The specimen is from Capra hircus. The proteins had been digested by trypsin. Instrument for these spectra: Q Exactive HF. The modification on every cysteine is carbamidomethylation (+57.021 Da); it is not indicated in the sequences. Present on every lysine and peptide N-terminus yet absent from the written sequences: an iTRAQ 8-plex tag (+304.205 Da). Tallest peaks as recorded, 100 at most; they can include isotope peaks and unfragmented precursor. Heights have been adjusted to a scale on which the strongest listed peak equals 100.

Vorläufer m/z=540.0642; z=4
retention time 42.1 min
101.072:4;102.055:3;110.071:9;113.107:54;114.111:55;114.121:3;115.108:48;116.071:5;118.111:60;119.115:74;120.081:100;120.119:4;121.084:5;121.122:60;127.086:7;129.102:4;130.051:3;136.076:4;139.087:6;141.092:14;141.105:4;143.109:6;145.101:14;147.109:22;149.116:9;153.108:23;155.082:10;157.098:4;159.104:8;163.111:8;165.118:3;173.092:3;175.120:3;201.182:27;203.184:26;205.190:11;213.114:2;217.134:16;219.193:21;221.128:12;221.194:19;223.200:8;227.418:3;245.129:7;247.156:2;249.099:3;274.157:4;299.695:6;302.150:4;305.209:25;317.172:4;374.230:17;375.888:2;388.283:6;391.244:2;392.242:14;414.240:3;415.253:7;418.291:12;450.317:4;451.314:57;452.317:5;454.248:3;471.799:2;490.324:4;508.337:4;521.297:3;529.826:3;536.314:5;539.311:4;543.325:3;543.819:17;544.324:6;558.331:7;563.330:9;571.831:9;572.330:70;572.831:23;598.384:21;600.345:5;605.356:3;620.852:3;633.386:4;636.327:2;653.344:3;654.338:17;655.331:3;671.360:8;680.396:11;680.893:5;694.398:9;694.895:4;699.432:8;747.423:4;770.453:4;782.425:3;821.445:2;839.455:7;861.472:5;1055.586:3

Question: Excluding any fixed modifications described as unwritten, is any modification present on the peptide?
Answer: No, nothing to report.

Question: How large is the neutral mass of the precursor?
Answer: Neutral mass = 4 × (m/z − 1.00728) = 2156.228 Da.

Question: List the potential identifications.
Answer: SFDKGPFATFK (near certain, 99%)

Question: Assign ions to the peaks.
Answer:
mz,ion
113.107,tag reporter
114.111,tag reporter
114.121,tag reporter
115.108,tag reporter
118.111,tag reporter
119.115,tag reporter
120.119,tag reporter
121.122,tag reporter
299.695,y2²⁺
302.150,GPF internal
305.209,tag ion
392.242,b1
451.314,y1
452.317,y1 M+1
521.297,b2-H2O
536.314,y7²⁺
543.819,b4²⁺
544.324,b4²⁺ M+1
563.330,b5-H2O²⁺
572.330,b5²⁺
572.831,b5²⁺ M+1
598.384,y2
605.356,DKG internal
620.852,b6²⁺
636.327,b3-H2O
654.338,b3
694.398,b7²⁺
694.895,b7²⁺ M+1
699.432,y3